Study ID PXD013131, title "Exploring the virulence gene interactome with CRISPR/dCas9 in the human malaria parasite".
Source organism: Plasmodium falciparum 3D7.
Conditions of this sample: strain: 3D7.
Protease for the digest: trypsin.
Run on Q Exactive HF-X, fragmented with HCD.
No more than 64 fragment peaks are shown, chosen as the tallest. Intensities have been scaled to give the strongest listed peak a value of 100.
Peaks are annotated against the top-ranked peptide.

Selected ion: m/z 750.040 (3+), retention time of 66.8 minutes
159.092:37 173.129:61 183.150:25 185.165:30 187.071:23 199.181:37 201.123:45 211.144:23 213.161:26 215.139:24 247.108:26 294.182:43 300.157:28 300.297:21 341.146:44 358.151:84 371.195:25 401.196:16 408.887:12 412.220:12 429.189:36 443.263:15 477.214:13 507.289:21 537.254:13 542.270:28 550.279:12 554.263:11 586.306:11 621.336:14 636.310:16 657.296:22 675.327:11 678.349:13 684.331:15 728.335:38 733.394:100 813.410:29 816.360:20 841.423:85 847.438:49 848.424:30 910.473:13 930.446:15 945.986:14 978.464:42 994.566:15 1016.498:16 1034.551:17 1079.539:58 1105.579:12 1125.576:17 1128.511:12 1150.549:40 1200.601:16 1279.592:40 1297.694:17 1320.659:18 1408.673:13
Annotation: 294.182 = y2; 507.289 = y4; 733.394 = y6; 847.438 = y7; 978.464 = y8; 1079.539 = y9; 1150.549 = y10; 1279.592 = y11; 910.473 = y16++; 945.986 = y17++; 358.151 = b3; 429.189 = b4; 542.270 = b5; 657.296 = b6; 728.335 = b7; 841.423 = b8; 401.196 = a4; 187.071 = DA internal; 300.157 = ALD internal; 341.146 = NPE internal; 371.195 = ALDA internal
ID: YGHALDALKEATMNPENVFK
Probability: 0.99
Modified residues: none; Molecular formula: C100H154N26O31S; Monoisotopic mass: 2247.0994 Da; Matched intensity: 52%; Protein's organism: Plasmodium falciparum